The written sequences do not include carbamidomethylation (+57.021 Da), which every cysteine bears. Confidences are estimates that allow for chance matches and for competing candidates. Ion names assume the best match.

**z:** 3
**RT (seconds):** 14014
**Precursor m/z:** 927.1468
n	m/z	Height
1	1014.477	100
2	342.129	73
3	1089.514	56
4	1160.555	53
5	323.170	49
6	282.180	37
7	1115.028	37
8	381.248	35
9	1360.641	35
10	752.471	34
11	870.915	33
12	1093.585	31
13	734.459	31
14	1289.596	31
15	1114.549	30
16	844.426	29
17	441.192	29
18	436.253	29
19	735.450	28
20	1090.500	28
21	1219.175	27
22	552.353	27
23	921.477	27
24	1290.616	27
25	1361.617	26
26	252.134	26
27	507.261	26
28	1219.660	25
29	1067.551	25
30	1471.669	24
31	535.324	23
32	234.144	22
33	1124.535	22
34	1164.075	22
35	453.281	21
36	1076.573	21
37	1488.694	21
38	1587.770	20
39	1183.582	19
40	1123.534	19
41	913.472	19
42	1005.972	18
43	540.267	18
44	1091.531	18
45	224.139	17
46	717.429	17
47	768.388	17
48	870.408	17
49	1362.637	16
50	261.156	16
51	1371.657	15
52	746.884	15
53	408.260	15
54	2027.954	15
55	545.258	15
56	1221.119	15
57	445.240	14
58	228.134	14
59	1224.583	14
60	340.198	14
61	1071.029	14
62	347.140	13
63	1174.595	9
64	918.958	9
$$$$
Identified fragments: 234.14: y2 | 507.26: y4 | 844.43: y7 | 1089.51: y10 | 545.26: y10(2+) | 1160.56: y11 | 1289.60: y12 | 1360.64: y13 | 1488.69: y14 | 1587.77: y15 | 2027.95: y19 | 1014.48: y19(2+) | 1071.03: y20(2+) | 1114.55: y21(2+) | 1164.08: y22(2+) | 340.20: b3 | 453.28: b4 | 552.35: b5 | 752.47: b7 | 1093.59: b10 | 1471.67: y14-17 | 1005.97: y19-17(2+) | 252.13: b2-17 | 323.17: b3-17 | 436.25: b4-17 | 535.32: b5-17 | 734.46: b7-18 | 735.45: b7-17 | 1076.57: b10-17 | 921.48: p-17(3+) | 228.13: int VQ | 282.18: int PAL | 342.13: int PED | 381.25: int PALV | 540.27: int PEDVV
Match: [+43.0058]-KPALVSIPEDVVQAEAGGMHTVCLSK [99%]
Mods: carbamylation on the N-terminus; Elemental formula: C119H199N33O39S2; Error: +5.1 ppm; Bond coverage: 15 of 25; Organism: Homo sapiens

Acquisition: The sample under study is from Homo sapiens. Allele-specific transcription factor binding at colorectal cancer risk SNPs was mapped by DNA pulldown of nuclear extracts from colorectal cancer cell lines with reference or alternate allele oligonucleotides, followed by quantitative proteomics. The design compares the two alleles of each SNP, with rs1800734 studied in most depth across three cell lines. The sample: strain: LoVo. Proteolysis was carried out with trypsin. Precursors were fragmented using HCD.